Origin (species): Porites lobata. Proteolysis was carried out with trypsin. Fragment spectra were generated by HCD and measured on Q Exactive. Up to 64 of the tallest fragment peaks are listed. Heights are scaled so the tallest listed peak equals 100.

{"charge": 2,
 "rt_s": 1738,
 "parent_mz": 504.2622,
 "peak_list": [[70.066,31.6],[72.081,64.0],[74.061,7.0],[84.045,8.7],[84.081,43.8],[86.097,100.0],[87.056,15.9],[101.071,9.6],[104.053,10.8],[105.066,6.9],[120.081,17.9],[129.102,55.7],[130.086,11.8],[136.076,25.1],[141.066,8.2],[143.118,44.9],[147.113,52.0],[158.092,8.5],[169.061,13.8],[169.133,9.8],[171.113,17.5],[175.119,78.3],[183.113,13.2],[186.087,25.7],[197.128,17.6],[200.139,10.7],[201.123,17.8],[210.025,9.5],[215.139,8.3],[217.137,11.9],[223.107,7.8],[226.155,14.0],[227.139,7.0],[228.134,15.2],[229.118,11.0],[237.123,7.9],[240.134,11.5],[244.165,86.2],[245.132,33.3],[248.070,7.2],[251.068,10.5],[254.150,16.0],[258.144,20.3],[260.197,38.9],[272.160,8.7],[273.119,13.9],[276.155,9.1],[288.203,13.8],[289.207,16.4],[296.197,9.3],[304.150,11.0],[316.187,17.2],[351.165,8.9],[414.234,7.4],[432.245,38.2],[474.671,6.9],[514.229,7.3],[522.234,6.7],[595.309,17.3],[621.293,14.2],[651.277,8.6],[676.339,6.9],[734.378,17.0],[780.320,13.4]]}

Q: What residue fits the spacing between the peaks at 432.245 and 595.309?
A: The observed gap, 163.064, agrees with the residue mass of tyrosine (Y), 163.063.

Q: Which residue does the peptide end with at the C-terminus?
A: That is lysine (K).

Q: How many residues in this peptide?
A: 9 residues.

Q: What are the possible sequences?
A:
  ANNLYPSTK	very high, 98%

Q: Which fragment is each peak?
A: 70.066 is Imm-P, 74.061 is Imm-T, 84.081 is Imm-K-NH3, 86.097 is Imm-L/I, 87.056 is Imm-N, 129.102 is y1-H2O, 130.086 is y1-NH3, 136.076 is Imm-Y, 147.113 is y1, 158.092 is a2, 169.061 is b2-NH3, 186.087 is b2, 414.234 is y4-H2O, 432.245 is y4, 595.309 is y5

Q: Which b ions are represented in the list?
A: b2.

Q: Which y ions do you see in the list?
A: y1, y4 and y5.